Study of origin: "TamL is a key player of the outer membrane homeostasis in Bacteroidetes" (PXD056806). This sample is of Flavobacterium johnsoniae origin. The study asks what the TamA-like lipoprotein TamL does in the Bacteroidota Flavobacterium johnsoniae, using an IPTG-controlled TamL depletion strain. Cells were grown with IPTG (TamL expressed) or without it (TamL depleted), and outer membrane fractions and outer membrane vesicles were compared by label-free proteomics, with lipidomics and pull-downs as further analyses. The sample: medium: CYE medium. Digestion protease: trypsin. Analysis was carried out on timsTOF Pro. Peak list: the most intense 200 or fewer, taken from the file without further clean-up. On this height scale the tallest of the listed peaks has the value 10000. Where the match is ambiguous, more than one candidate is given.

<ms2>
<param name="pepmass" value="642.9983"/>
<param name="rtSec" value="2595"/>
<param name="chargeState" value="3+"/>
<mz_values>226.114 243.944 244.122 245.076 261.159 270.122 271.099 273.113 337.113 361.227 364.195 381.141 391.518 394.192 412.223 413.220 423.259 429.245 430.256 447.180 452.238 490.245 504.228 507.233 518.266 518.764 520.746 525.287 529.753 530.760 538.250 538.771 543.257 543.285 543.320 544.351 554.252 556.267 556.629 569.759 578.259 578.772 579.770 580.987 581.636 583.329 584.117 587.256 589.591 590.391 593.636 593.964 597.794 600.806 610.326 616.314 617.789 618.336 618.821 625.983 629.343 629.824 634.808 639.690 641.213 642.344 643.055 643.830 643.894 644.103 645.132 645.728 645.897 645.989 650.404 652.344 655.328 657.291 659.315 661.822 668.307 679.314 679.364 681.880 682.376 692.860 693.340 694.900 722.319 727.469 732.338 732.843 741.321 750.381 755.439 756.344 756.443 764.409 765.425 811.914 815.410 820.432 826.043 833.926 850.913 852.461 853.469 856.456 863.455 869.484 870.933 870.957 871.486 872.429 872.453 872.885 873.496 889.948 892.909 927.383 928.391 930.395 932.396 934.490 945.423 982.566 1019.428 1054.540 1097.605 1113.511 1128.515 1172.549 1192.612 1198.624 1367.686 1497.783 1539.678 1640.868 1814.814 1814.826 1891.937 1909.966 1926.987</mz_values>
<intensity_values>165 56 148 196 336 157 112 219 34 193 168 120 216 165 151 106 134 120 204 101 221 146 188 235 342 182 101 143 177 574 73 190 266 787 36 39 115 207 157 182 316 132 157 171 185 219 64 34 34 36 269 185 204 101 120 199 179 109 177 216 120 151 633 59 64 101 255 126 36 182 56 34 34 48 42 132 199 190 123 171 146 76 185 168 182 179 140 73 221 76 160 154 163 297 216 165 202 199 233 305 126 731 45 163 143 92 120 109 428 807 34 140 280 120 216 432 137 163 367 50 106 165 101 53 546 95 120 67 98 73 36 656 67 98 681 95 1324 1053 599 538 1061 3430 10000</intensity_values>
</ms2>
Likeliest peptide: WTNYKDHINLVNPANK (high)
Molecular formula: C87H131N25O25
Monoisotopic mass: 1925.9748 Da
Matched intensity: 43%
Backbone bonds with an ion: 10 of 15
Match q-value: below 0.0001
Order not fixed by the main ion series: N3-Y4, D6-H7, L10-V11, P13-A14, N15-K16
Marked peaks: y2 at 261.159, b2-H2O at 270.122, y4-NH3 at 412.223, y4 at 429.245, b8-H2O++ at 520.746, b8++ at 529.753, y5 at 543.285, b9-NH3++ at 578.259, b10-NH3++ at 634.808, y12++ at 681.880, y12++ isotope at 682.376, b11++ at 692.860, b5 at 693.340, y7 at 755.439, y7 isotope at 756.443, y14-NH3++ at 811.914, y14++ at 820.432, b14++ at 833.926, y8-NH3 at 852.461, y8 at 869.484, y15++ at 870.957, b7-NH3 at 928.391, b7 at 945.423, y9 at 982.566, b9 at 1172.549, b11-NH3 at 1367.686, prec at 1926.987